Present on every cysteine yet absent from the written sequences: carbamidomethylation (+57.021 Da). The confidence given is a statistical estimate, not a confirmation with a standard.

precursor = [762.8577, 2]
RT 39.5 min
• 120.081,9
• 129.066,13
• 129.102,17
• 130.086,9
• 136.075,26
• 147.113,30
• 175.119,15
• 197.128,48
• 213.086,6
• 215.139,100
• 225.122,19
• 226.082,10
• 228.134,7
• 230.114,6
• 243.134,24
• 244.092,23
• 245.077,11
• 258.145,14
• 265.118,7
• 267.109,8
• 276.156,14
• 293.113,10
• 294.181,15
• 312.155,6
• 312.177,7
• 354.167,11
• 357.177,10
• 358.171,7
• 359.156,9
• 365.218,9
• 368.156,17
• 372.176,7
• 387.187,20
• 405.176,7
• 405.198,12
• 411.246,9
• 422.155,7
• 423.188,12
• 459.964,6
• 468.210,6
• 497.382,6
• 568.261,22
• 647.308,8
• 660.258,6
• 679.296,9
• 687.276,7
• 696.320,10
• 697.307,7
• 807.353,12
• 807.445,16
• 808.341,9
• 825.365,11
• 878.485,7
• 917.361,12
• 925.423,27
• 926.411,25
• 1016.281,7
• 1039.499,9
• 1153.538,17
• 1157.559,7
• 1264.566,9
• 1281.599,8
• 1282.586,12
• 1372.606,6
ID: EIENLTQQ(deam)YEEK (confidence 55%); or EIENLTQ(deam)QYEEK (confidence 45%)
The fragments leave the site open.
Neutral mass: 1523.701 Da
Ion assignments for the leading candidate: 147.113: y1 | 276.156: y2 | 405.198: y3 | 568.261: y4 | 697.307: y5 | 825.365: y6 | 926.411: y7 | 1039.499: y8 | 1153.538: y9 | 1282.586: y10 | 243.134: b2 | 372.176: b3 | 129.102: y1-H2O | 130.086: y1-NH3 | 258.145: y2-H2O | 387.187: y3-H2O | 679.296: y5-H2O | 807.353: y6-H2O | 808.341: y6-NH3 | 1264.566: y10-H2O | 225.122: b2-H2O | 354.167: b3-H2O | 468.210: b4-H2O | 215.139: a2 | 226.082: int EN-H2O | 228.134: int NL | 230.114: int TQ | 244.092: int EN | 265.118: int Q(deam)Y-CO | 293.113: int Q(deam)Y | 357.177: int IEN | 359.156: int TQQ(deam) | 422.155: int Q(deam)YE | 136.075: immonium Y

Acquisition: Origin (species): Homo sapiens. Conditions of this sample: clinical group: histologically normal; time: adult; material: esophagus; extract: basic reversed-phase peptide fractionation; method: basic reversed-phase fractionation, LTQ Orbitrap Elite; fraction: 09. Enzymatic digestion was performed using trypsin. Method used for fragmentation: HCD.